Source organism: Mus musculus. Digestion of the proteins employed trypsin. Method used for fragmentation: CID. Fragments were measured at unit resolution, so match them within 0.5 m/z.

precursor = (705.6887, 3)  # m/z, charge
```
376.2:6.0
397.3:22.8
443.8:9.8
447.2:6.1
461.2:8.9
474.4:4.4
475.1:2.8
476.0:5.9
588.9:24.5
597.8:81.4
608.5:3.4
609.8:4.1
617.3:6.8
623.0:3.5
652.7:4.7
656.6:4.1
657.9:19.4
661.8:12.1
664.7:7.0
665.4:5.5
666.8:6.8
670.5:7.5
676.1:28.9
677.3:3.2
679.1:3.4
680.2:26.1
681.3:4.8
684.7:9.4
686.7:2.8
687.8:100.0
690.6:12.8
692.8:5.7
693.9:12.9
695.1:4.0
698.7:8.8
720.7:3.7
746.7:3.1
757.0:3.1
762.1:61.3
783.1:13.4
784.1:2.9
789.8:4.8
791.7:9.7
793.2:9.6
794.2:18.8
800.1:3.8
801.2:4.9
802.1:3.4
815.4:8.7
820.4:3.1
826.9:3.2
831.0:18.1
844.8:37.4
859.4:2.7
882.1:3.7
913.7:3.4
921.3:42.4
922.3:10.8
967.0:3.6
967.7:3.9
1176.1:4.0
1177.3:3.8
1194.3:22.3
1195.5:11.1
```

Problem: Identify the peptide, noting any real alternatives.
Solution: [+229.1629]-SISYIQPNTVC[+57.0215]FWDR
Est. probability: 99%

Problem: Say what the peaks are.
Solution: 461.2: b6++, 476.0: y3, 597.8: y9++, 623.0: y4, 657.9: b10-H2O++, 661.8: y10++, 666.8: b10++, 680.2: b4, 681.3: b4 iso1, 746.7: b11++, 783.1: y5, 784.1: y5 iso1, 793.2: b5, 820.4: b12++, 882.1: y6, 921.3: b6, 922.3: b6 iso1, 1194.3: y9, 1195.5: y9 iso1